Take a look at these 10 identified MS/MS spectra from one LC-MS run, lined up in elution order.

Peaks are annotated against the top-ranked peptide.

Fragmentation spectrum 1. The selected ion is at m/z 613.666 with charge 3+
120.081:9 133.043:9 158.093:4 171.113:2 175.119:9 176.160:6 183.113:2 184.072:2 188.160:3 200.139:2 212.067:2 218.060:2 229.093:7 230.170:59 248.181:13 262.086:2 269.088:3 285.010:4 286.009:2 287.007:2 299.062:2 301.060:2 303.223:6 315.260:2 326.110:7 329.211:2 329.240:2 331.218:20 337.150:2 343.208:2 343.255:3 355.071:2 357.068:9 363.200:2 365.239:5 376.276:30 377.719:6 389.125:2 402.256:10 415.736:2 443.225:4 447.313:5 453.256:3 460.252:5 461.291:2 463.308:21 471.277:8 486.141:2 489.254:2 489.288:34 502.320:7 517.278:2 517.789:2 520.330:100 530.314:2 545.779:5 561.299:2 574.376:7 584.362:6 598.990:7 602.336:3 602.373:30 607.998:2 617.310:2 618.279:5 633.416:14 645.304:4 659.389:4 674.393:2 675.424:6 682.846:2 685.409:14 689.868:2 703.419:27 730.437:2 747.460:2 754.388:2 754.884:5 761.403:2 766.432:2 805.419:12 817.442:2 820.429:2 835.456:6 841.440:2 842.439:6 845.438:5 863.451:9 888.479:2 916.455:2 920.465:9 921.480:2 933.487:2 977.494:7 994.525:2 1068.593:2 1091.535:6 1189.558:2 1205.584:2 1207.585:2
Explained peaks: 120.081: imm. F, 158.093: y1-NH3, 175.119: y1, 230.170: intact tag, 303.223: a1, 331.218: b1, 363.200: y3, 443.225: y4-NH3, 453.256: b6++, 460.252: y4, 517.278: b7++, 561.299: y5, 602.336: b4, 689.868: b10++, 754.388: y13++, 754.884: y13++ isotope, 805.419: y7, 888.479: b6-NH3, 916.455: y8-NH3, 933.487: y8
Proposed sequence: (tmt)-TPSSFRQPFTPTSR isolated at M+1
Certainty: 90%
PTMs: a TMT 6/10/11-plex tag on the N-terminus
From protein: Nuclear pore complex protein Nup107 (NUP107, P57740)
Species: Homo sapiens

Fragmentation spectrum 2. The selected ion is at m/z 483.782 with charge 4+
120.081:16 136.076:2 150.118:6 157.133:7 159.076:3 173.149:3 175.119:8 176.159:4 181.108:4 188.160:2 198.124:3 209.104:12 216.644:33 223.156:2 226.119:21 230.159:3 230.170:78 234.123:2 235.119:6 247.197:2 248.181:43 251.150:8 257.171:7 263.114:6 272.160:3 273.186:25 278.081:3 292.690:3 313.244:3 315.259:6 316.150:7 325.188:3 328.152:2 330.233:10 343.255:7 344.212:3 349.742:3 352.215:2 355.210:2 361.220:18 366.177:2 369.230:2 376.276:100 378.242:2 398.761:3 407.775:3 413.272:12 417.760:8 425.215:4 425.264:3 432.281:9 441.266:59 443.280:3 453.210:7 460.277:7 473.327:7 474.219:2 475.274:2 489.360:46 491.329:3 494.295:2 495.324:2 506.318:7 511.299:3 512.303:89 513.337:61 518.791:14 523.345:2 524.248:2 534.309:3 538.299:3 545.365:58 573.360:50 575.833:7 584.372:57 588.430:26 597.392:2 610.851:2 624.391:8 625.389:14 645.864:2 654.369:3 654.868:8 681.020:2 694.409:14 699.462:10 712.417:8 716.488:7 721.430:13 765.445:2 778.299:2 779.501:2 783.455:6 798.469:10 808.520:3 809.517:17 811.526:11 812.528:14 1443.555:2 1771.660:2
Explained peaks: 159.076: internal SA, 181.108: internal HA-CO, 209.104: internal HA, 223.156: internal LH-CO, 230.170: intact tag, 251.150: internal LH, 257.171: y2++, 272.160: internal ALS, 292.690: y3++, 316.150: internal LSD, 361.220: y4++, 366.177: internal DLH, 376.276: y1, 413.272: a2, 417.760: y5++, 441.266: b2, 453.210: internal SDLH, 475.274: y6++, 494.295: b3-H2O, 495.324: y2-H2O, 512.303: b3, 513.337: y2, 518.791: y7++, 584.372: y3, 597.392: a4, 610.851: y9++, 625.389: b4, 654.369: y10++, 694.409: b5-H2O, 712.417: b5, 721.430: y4, 765.445: b6-H2O, 783.455: b6
Proposed sequence: (tmt)-PNALSALSDLHAHK(tmt)
Certainty: 99%
PTMs: a TMT 6/10/11-plex tag on the N-terminus and a TMT 6/10/11-plex tag on K14
From protein: Hemoglobin subunit alpha (HBA1, P69905)
Species: Homo sapiens
Termini: one end was not made by the enzyme

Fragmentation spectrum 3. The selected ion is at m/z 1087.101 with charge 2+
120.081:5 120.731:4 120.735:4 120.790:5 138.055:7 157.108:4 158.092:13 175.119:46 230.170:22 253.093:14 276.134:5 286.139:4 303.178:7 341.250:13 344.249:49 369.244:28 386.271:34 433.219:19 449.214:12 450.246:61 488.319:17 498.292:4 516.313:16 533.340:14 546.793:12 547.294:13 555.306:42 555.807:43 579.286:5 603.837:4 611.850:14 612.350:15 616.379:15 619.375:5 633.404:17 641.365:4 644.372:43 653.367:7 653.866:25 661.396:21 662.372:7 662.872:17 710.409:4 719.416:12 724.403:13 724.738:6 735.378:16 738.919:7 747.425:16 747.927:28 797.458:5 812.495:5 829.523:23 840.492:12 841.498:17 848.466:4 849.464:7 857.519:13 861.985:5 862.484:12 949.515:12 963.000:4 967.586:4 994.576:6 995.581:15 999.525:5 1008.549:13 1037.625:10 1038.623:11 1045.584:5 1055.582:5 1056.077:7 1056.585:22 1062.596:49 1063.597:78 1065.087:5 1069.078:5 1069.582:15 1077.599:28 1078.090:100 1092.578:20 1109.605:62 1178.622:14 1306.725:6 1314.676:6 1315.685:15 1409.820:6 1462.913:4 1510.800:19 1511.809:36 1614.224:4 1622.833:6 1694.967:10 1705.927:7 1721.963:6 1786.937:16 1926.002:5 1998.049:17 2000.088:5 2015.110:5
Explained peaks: 120.081: imm. F, 157.108: y1-H2O, 158.092: y1-NH3, 175.119: y1, 230.170: intact tag, 253.093: internal HD, 276.134: internal FQ, 286.139: internal GVE, 303.178: y3, 386.271: b1, 433.219: y4-NH3, 449.214: internal PVHD, 450.246: y4, 516.313: b2-NH3, 533.340: b2, 579.286: y5, 611.850: b8++, 612.350: b8++ isotope, 633.404: a3, 644.372: b3-NH3, 653.367: b9-H2O++, 653.866: b9-H2O++ isotope, 661.396: b3, 662.372: b9++, 662.872: b9++ isotope, 735.378: y7, 747.425: b11++, 747.927: b11++ isotope, 829.523: a5, 840.492: b5-NH3, 841.498: b5-NH3 isotope, 848.466: y8, 849.464: y8 isotope, 857.519: b5, 949.515: y9, 994.576: b6, 995.581: b6 isotope, 1062.596: y10, 1063.597: y10 isotope, 1092.578: b7-NH3, 1109.605: b7, 1314.676: y12, 1315.685: y12 isotope, 1510.800: y14, 1511.809: y14 isotope, 1721.963: b13
Proposed sequence: (tmt)-RFQPVHDLTIGVEFGAR isolated at M+2
Certainty: 99%
PTMs: a TMT 6/10/11-plex tag on the N-terminus

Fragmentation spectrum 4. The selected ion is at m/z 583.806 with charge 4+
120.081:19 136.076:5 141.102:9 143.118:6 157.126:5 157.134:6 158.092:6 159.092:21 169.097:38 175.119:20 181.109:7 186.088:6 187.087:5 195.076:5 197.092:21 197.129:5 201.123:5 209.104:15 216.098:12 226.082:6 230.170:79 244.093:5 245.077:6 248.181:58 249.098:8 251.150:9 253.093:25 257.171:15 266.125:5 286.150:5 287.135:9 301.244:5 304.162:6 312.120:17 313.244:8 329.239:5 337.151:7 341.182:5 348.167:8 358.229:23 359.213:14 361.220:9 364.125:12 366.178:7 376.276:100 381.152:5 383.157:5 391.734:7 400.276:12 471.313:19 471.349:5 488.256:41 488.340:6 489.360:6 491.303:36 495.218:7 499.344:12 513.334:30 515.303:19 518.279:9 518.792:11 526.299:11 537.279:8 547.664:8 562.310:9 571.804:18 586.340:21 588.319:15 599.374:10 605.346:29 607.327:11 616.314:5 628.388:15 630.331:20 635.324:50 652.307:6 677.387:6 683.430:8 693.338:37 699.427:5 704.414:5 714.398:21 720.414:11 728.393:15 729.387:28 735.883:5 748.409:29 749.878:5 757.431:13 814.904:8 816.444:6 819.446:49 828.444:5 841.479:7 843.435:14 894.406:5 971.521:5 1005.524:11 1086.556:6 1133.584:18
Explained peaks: 120.081: imm. F, 159.092: imm. W, 230.170: intact tag, 359.213: b1, 366.178: internal HDL, 376.276: y1, 381.152: internal QHD, 488.256: b2, 491.303: y2, 495.218: internal HDLE, 518.279: internal FLAW, 588.319: y3-NH3, 605.346: y3, 607.327: a3, 635.324: b3, 693.338: b9++, 704.414: y4, 720.414: a4, 748.409: b4, 749.878: b10++, 819.446: b5, 1005.524: b6, 1133.584: b7
Proposed sequence: (tmt)-EEFLAWQHDLEVNDK(tmt) isolated at M+1
Certainty: 99%
PTMs: a TMT 6/10/11-plex tag on the N-terminus and a TMT 6/10/11-plex tag on K15
From protein: 5'-AMP-activated protein kinase subunit beta-1 (PRKAB1, Q9Y478)
Species: Homo sapiens

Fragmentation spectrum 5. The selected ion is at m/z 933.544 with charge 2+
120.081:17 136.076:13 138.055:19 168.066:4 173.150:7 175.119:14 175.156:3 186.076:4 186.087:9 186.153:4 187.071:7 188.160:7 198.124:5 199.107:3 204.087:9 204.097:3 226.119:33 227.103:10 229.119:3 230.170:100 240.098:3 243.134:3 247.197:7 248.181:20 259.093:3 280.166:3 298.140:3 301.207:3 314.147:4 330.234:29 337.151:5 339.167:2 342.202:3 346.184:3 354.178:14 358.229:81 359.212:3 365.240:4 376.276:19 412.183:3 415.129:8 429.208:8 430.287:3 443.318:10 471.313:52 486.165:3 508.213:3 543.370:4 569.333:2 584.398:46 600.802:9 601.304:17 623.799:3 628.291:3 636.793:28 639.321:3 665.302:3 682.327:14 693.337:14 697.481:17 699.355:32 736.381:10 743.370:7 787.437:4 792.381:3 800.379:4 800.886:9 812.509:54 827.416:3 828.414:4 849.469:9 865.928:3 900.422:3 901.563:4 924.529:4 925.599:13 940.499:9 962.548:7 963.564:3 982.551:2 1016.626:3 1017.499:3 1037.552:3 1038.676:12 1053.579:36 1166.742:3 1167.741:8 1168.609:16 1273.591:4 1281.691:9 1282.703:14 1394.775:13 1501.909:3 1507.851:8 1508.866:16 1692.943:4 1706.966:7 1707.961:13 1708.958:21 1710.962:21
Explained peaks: 175.119: y1, 198.124: internal QP-CO, 226.119: internal QP, 229.119: internal LD, 230.170: intact tag, 330.234: a1, 342.202: internal LLD, 346.184: y3, 354.178: internal QPQ, 358.229: b1, 443.318: a2, 471.313: b2, 584.398: b3, 682.327: y6-NH3, 697.481: b4, 699.355: y6, 812.509: b5, 827.416: y7, 828.414: y7 isotope, 924.529: parent-NH3++, 925.599: b6, 940.499: y8, 1038.676: b7, 1053.579: y9, 1166.742: b8, 1167.741: b8 isotope, 1168.609: y10, 1281.691: y11, 1282.703: y11 isotope, 1394.775: y12, 1501.909: b11-H2O, 1507.851: y13, 1508.866: y13 isotope
Proposed sequence: (tmt)-QLLLDILQPQQNGR isolated at M+1
Certainty: 99%
PTMs: a TMT 6/10/11-plex tag on the N-terminus
From protein: Phosphorylase b kinase regulatory subunit beta (PHKB, Q93100)
Species: Homo sapiens

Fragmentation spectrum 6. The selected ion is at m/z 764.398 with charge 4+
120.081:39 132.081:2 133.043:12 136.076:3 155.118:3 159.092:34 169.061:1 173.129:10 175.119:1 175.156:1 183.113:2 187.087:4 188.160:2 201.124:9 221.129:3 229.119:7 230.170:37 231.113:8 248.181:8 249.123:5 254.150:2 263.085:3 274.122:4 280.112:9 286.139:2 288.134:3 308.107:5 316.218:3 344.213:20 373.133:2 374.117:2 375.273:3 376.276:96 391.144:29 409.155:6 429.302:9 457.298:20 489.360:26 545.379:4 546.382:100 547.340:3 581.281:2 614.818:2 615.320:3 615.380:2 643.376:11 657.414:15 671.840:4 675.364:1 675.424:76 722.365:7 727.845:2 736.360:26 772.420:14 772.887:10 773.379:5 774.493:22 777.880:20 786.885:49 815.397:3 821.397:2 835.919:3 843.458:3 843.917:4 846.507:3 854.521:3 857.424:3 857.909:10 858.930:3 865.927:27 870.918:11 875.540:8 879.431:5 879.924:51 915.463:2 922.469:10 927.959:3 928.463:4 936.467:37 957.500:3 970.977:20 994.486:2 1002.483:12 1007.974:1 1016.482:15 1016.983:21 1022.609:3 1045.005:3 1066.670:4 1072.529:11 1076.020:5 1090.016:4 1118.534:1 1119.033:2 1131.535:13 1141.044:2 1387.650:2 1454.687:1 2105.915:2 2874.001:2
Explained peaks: 120.081: imm. F, 133.043: imm. C(cam), 159.092: imm. W, 173.129: internal TV-CO, 183.113: internal TV-H2O, 201.124: internal TV, 221.129: internal FT-CO, 229.119: internal VE, 230.170: intact tag, 231.113: internal FT-H2O, 249.123: internal FT, 274.122: internal LC(cam), 280.112: internal C(cam)F-CO, 286.139: internal VEG, 288.134: internal TW, 308.107: internal C(cam)F, 316.218: a1, 344.213: b1, 376.276: y1, 391.144: internal C(cam)FT-H2O, 409.155: internal C(cam)FT, 429.302: a2, 457.298: b2, 489.360: y2, 546.382: y3, 614.818: b8++, 615.320: b8++ isotope, 615.380: a3, 643.376: b3, 657.414: y4-H2O, 671.840: b9++, 675.424: y4, 727.845: b10-NH3++, 736.360: b10++, 772.420: b4, 774.493: y5, 777.880: b11-H2O++, 786.885: b11++, 843.458: b5, 870.918: b12-H2O++, 875.540: y6, 879.924: b12++, 927.959: b13-NH3++, 928.463: b13-NH3++ isotope, 936.467: b13++, 957.500: b6, 1007.974: b14-NH3++, 1016.482: b14++, 1016.983: b14++ isotope, 1022.609: y7, 1072.529: b7, 1090.016: b15++, 1131.535: b16-H2O++, 1454.687: b10-NH3
Proposed sequence: (tmt)-NLWEANDRNETWLC(cam)FTVEGIK(tmt) isolated at M+1
Certainty: 99%
PTMs: a TMT 6/10/11-plex tag on the N-terminus, carbamidomethylation on C14 and a TMT 6/10/11-plex tag on K21
From protein: DNA dC->dU-editing enzyme APOBEC-3C (APOBEC3C, Q9NRW3)
Species: Homo sapiens

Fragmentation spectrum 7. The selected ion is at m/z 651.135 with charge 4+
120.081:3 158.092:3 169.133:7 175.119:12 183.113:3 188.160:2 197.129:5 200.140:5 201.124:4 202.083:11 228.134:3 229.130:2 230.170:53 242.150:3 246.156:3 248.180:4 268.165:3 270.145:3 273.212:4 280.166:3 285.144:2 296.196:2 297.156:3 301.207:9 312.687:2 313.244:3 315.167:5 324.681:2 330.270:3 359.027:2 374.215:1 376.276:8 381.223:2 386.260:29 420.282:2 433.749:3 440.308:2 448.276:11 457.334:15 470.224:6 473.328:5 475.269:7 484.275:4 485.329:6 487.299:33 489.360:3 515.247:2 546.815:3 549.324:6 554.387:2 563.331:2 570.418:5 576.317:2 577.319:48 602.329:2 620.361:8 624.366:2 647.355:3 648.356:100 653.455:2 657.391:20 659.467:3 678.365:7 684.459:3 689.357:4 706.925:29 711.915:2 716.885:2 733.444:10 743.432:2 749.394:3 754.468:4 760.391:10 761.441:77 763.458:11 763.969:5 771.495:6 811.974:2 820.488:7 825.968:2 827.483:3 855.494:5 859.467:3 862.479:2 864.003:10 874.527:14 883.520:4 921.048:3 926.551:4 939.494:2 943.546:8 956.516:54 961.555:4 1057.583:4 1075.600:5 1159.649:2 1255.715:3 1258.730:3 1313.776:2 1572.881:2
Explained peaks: 120.081: imm. F, 158.092: y1-NH3, 169.133: internal PV-CO, 175.119: y1, 183.113: internal LS-H2O, 197.129: internal PV, 200.140: internal NI-CO, 201.124: internal LS, 202.083: internal SN, 228.134: internal NI, 229.130: y2-NH3, 230.170: intact tag, 242.150: internal IQ, 246.156: y2, 268.165: internal PVA, 273.212: a1, 297.156: internal LSN-H2O, 301.207: b1, 315.167: internal LSN, 374.215: y3, 420.282: a2, 448.276: b2, 457.334: internal VK(tmt), 470.224: internal PVASD, 487.299: y4, 549.324: a3, 554.387: internal VK(tmt)P, 570.418: internal IVK(tmt), 577.319: b3, 602.329: y5, 620.361: a4, 648.356: b4, 653.455: internal VK(tmt)PV, 657.391: y10++, 684.459: internal NIVK(tmt), 689.357: y6, 706.925: y11++, 733.444: a5, 743.432: b5-H2O, 754.468: y12-H2O++, 760.391: y7, 761.441: b5, 811.974: y13-NH3++, 820.488: y13++, 855.494: y14-NH3++, 859.467: y8, 864.003: y14++, 874.527: b6, 939.494: y9-NH3, 943.546: b7-H2O, 956.516: y9, 961.555: b7, 1057.583: b8-H2O, 1075.600: b8, 1313.776: y10
Proposed sequence: (tmt)-AFEALLSNIVK(tmt)PVASDIQAR isolated at M+1
Certainty: 99%
PTMs: a TMT 6/10/11-plex tag on the N-terminus and a TMT 6/10/11-plex tag on K11
From protein: Fibronectin type-III domain-containing protein 3A (FNDC3A, Q9Y2H6)
Species: Homo sapiens

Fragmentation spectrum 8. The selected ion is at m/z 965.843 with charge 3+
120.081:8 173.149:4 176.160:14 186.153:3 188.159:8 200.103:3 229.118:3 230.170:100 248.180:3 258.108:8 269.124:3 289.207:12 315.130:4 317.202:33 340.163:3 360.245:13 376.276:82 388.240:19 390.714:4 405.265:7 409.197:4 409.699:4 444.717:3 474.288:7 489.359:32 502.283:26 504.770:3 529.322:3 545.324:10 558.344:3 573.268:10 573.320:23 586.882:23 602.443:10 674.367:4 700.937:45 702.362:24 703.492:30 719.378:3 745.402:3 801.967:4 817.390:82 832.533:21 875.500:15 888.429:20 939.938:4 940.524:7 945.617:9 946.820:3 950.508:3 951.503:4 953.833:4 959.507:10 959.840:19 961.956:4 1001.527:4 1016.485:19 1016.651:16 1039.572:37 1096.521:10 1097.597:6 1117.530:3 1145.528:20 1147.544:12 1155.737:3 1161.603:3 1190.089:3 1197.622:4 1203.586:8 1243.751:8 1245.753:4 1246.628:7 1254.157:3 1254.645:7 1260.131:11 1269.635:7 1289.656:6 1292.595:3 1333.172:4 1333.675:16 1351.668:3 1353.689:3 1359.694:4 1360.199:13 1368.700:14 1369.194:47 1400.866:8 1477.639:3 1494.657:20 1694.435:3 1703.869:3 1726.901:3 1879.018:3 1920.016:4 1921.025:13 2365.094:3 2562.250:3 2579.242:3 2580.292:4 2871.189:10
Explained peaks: 120.081: imm. F, 200.103: internal AQ, 229.118: internal VE, 230.170: intact tag, 258.108: internal QE, 289.207: a1, 315.130: internal NAE, 317.202: b1, 360.245: a2, 376.276: y1, 388.240: b2, 474.288: a3, 489.359: y2, 502.283: b3, 545.324: a4, 573.320: b4, 586.882: y8++, 602.443: y3, 674.367: a5, 700.937: y10++, 702.362: b5, 703.492: y4, 801.967: y12++, 817.390: b6, 832.533: y5, 875.500: y13++, 888.429: b7, 939.938: b15++, 945.617: y6, 959.507: parent-H2O+++, 959.840: parent-NH3+++, 1016.485: b8, 1016.651: y7, 1039.572: y16++, 1096.521: b18++, 1117.530: a9, 1145.528: b9, 1155.737: y8-NH3, 1161.603: y18++, 1203.586: b20++, 1260.131: b21++, 1289.656: y21++, 1292.595: b10, 1400.866: y10, 1477.639: b12-NH3, 1494.657: b12
Proposed sequence: (tmt)-SANAEDAQEFSDVERAIETLIK(tmt) isolated at M+1
Certainty: 99%
PTMs: a TMT 6/10/11-plex tag on the N-terminus and a TMT 6/10/11-plex tag on K22
From protein: Protein S100-A14 (S100A14, Q9HCY8)
Species: Homo sapiens

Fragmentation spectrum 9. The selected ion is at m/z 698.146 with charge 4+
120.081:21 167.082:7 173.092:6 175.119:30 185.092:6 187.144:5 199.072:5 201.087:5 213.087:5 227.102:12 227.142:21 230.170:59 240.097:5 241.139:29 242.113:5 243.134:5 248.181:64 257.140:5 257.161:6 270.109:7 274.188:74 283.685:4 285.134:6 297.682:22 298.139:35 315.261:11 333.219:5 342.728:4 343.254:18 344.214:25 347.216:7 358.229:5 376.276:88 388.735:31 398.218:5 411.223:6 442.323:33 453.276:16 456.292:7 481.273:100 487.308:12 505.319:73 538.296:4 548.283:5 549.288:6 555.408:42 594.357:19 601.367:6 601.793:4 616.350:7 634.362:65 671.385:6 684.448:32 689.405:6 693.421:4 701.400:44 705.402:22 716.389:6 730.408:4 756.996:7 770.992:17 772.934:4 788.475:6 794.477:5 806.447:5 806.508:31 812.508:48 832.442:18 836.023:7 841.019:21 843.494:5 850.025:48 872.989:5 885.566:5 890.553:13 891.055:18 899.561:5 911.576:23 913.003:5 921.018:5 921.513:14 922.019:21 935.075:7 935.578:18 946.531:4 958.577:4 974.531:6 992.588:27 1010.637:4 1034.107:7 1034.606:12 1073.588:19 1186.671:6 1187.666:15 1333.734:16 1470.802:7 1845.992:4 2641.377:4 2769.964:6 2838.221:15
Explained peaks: 120.081: imm. F, 175.119: y1, 230.170: intact tag, 241.139: b2++, 257.161: y2-NH3, 274.188: y2, 297.682: b3++, 298.139: internal PEA, 344.214: b1, 347.216: b4++, 388.735: b5-H2O++, 398.218: internal IHF, 411.223: internal LPEA, 453.276: a2, 481.273: b2, 548.283: internal PEAIH, 549.288: internal PEAIH isotope, 594.357: b3, 601.367: y5, 693.421: b4, 730.408: y6, 794.477: b5, 843.494: y7, 1073.588: y9, 1186.671: y10, 1187.666: b9-NH3, 1333.734: y11, 1470.802: y12
Proposed sequence: (tmt)-NHLVTLPEAIHFLTEIEVLDVR isolated at M+2
Certainty: 99%
PTMs: a TMT 6/10/11-plex tag on the N-terminus
From protein: Protein flightless-1 homolog (FLII, Q13045)
Species: Homo sapiens

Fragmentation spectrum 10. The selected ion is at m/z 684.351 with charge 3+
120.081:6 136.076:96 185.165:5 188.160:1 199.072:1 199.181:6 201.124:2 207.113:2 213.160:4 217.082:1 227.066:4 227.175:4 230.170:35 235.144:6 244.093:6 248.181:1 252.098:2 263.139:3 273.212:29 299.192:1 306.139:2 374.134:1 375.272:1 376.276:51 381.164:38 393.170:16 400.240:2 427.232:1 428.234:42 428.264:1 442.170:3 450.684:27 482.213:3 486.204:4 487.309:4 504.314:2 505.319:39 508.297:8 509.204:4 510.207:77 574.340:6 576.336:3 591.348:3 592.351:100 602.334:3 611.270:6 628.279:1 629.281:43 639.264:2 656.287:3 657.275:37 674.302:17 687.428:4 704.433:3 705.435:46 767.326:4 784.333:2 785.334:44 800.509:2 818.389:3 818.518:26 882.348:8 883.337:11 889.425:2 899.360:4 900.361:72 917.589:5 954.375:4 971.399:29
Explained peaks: 120.081: imm. F, 136.076: imm. Y, 185.165: internal VL-CO, 199.072: internal SE-H2O, 199.181: internal LL-CO, 201.124: internal LS, 213.160: internal VL, 217.082: internal SE, 227.175: internal LL, 230.170: intact tag, 235.144: internal YV-CO, 244.093: internal QD, 263.139: internal YV, 376.276: y1, 381.164: b1, 482.213: a2, 487.309: y2-H2O, 505.319: y2, 510.207: b2, 574.340: y3-H2O, 592.351: y3, 629.281: a3, 639.264: b3-H2O, 657.275: b3, 687.428: y4-H2O, 705.435: y4, 767.326: b4-H2O, 785.334: b4, 800.509: y5-H2O, 818.518: y5, 882.348: b5-H2O, 883.337: b5-NH3, 900.361: b5, 917.589: y6, 954.375: b6-NH3, 971.399: b6
Proposed sequence: (tmt)-C(triox)EFQDAYVLLSEK(tmt)
Certainty: 90%
PTMs: a TMT 6/10/11-plex tag on the N-terminus, trioxidation on C1 and a TMT 6/10/11-plex tag on K13
From protein: 60 kDa heat shock protein, mitochondrial (HSPD1, P10809)
Species: Homo sapiens

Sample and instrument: The sample under study is from Homo sapiens. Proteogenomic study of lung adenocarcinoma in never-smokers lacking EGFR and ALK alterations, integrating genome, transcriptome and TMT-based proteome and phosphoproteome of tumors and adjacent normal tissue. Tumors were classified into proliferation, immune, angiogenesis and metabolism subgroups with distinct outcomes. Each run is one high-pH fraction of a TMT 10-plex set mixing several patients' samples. Sample details: material: lung tissue; clinical group: never-smoker lung adenocarcinoma without EGFR or ALK alteration; extract: tryptic peptides, high-pH reversed-phase fraction, global proteome; fraction: 5. Digestion: trypsin. Instrument and fragmentation method: Q Exactive, HCD.